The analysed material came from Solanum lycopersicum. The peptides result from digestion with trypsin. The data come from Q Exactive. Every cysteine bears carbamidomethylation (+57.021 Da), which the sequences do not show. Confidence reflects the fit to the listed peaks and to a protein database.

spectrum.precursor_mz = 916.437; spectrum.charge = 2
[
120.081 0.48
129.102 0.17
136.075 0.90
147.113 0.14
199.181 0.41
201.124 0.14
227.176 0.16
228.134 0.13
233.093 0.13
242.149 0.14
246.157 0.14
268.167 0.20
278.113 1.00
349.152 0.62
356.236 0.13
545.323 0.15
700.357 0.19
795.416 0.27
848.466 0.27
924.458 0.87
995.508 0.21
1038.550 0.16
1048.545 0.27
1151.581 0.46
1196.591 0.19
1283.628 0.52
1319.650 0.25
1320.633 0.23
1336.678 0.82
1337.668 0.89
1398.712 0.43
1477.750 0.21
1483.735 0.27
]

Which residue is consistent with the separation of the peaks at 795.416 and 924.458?
The residue mass of glutamate (E) is 129.043, which matches the gap of 129.042.

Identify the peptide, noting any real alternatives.
YNAFGQNIEYSWLAR (confidence 0.99)

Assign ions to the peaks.
278.113	b2
136.075	imm Y
924.458	y7
1336.678	y11
349.152	b3
120.081	imm F
1151.581	y9
795.416	y6
1483.735	y12
1319.650	y11-NH3
545.323	y4
246.157	y2
228.134	int. NI

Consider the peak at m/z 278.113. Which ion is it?
That peak, m/z 278.113, is b2: the first 2 residues (YN), charge 1+.

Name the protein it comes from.
Coenzyme Q-binding protein COQ10 START domain-containing protein (LOC101262041, A0A3Q7F061), residues 140 to 154.